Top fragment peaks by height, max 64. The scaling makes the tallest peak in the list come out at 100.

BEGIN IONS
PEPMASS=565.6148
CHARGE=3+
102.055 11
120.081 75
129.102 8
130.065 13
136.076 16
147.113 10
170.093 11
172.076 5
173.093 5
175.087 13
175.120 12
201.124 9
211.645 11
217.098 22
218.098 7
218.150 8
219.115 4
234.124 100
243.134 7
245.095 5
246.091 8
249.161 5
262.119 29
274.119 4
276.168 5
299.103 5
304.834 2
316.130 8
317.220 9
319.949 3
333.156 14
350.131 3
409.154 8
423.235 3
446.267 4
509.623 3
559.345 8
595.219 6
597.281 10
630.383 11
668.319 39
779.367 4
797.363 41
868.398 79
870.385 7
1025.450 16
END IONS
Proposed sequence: NMYADIEDLALEVAK
P(correct): 99%
Theoretical neutral mass: 1693.8233 Da
Explained intensity: 18%
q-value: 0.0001
From protein: Regulatory protein RapC (rapC, P94415)
Taxon: Bacillus subtilis
Identified fragments:
136.076 → immonium Y
102.055 → immonium E
630.383 → y6+
147.113 → y1+
317.220 → y3+
201.124 → y2-NH3+
409.154 → b3+
246.091 → b2+
129.102 → y1-H2O+
218.150 → y2+
559.345 → y5+
218.098 → a2+
595.219 → b5+
446.267 → y4+

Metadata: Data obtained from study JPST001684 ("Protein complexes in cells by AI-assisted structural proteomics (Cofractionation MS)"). The sample was taken from Bacillus subtilis subsp. subtilis str. 168. Sample conditions: strain: 168. The enzyme used for digestion was trypsin. MS/MS acquired on Q Exactive.